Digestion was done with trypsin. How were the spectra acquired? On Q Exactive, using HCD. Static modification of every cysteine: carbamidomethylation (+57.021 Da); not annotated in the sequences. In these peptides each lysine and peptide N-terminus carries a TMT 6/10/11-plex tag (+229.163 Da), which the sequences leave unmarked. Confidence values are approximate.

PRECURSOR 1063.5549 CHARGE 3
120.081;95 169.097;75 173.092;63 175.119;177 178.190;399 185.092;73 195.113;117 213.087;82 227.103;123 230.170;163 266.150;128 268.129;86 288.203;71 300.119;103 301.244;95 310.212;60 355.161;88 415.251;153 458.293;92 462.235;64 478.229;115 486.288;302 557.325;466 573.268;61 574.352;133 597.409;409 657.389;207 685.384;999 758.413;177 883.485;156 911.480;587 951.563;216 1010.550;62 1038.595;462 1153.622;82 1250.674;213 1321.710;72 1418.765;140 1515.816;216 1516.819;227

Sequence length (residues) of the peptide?
Its length is 29 residues.

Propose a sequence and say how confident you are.
GQAAQPEPSTGFTATPPAPDSPQEPLVLR (confidence 0.99)

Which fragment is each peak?
m/z 685.384: b5
m/z 911.480: b7
m/z 557.325: b4
m/z 1038.595: y9
m/z 597.409: y5
m/z 486.288: b3
m/z 1516.819: y14 13C
m/z 951.563: y8
m/z 1515.816: y14
m/z 1250.674: y11
m/z 657.389: a5
m/z 758.413: y14(2+)
m/z 175.119: y1
m/z 230.170: cleaved tag
m/z 883.485: a7
m/z 415.251: b2
m/z 1418.765: y13
m/z 266.150: int PPA
m/z 227.103: int PE
m/z 195.113: int PP
m/z 478.229: int PPAPD
m/z 300.119: int PDS
m/z 120.081: immonium F
m/z 458.293: a3
m/z 355.161: int QPE
m/z 213.087: int PD
m/z 1153.622: y10
m/z 169.097: int PA
m/z 185.092: int PS
m/z 1321.710: y12
m/z 288.203: y2
m/z 173.092: int TA
m/z 310.212: int PLV

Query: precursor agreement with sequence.
The deviation from the calculated m/z of 1063.5524 is +2.4 ppm.

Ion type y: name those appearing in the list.
y1, y2, y5, y8, y9, y10, y11, y12, y13 and y14.

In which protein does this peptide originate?
Transmembrane and ubiquitin-like domain-containing protein 1 (TMUB1, Q9BVT8), residues 78 to 106.

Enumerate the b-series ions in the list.
b2, b3, b4, b5 and b7.